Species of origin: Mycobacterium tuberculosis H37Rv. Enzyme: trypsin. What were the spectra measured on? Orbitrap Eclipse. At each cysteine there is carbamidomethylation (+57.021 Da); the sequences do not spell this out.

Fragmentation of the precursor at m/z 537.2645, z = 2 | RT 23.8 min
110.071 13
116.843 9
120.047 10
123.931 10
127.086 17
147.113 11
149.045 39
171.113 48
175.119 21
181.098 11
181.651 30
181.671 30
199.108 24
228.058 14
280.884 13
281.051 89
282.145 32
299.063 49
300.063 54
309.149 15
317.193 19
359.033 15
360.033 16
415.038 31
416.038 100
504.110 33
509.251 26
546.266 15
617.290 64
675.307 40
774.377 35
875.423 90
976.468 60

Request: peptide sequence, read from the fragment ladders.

Since the precursor at m/z 537.2645 has charge 2+, its neutral mass is 1072.514 Da.

y ladder, read from the C-terminal end, beginning with water plus a proton (19.018):
y1 175.119: +156.101 = R
y3 317.193: +142.074 = possibly A + A
y5 546.266: +229.073 = a gap consistent with D + N
y6 675.307: +129.041 = E
y7 774.377: +99.070 = V
y8 875.423: +101.046 = T
y9 976.468: +101.045 = T
From the last y ion up to MH+: 97.05 = P

What the steps support is PTTVE{229.073}{142.074}R; they leave the rest open.

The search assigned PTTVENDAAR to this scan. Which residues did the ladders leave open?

The gap of 229.073 is ND, calculated 229.070.
The gap of 142.074 is AA, calculated 142.074.
Total: 1072.515 Da calculated, 1072.514 Da from the precursor.

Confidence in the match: secure, 99%
Peaks accounted for: a2 171.113; y1 175.119; b2-H2O 181.098; b2 199.108; b3-H2O 282.145; y3 317.193; y5 546.266; y6 675.307; y7 774.377; y8 875.423; y9 976.468